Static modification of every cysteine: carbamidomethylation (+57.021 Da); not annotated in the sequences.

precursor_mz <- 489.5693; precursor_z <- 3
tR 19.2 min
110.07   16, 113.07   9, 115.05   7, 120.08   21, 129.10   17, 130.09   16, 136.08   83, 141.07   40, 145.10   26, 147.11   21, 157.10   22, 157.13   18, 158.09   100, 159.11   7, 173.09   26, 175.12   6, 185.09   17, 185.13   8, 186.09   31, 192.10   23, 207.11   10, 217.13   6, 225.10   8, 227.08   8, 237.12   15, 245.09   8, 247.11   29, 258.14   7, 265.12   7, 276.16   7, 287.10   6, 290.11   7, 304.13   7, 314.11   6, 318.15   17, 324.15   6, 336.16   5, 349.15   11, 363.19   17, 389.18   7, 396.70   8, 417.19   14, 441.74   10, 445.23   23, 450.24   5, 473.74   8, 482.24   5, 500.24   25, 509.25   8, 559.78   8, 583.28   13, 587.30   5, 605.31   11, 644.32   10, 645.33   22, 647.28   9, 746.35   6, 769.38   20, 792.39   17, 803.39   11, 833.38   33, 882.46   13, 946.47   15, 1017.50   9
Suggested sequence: NAYTALSVM(ox)HSEK
Match probability: 99%
Molecular formula: C62H99N17O22S
Calculated monoisotopic mass: 1465.6871 Da
Intensity explained: 65%
Bond coverage: 11 of 12
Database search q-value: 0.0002
Neutral mass: 1465.686 Da
Peaks accounted for: 110.07 (immonium H), 129.10 (y1-H2O), 130.09 (y1-NH3), 136.08 (immonium Y), 147.11 (y1), 157.13 (int AL-CO), 158.09 (a2), 173.09 (y3-H2O^2), 185.13 (int AL), 186.09 (b2), 225.10 (int HS), 237.12 (int YT-CO), 247.11 (int YT-H2O), 258.14 (y2-H2O), 265.12 (int YT), 276.16 (y2), 318.15 (int AYT-H2O), 324.15 (y5^2), 336.16 (int AYT), 349.15 (b3), 363.19 (y3), 417.19 (y7^2), 441.74 (y8-CH4SO^2), 473.74 (y8^2), 482.24 (y4-H2O), 500.24 (y4), 509.25 (y9^2), 559.78 (y10^2), 583.28 (y5-CH4SO), 647.28 (y5), 746.35 (y6), 769.38 (y7-CH4SO), 803.39 (b8-NH3), 833.38 (y7), 946.47 (y8), 1017.50 (y9)

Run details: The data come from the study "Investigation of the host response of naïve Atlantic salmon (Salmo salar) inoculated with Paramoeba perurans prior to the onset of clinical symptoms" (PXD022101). organism=Salmo salar. Conditions of this sample: material: blood serum. Protease: trypsin. Run on Q Exactive, fragmented with HCD.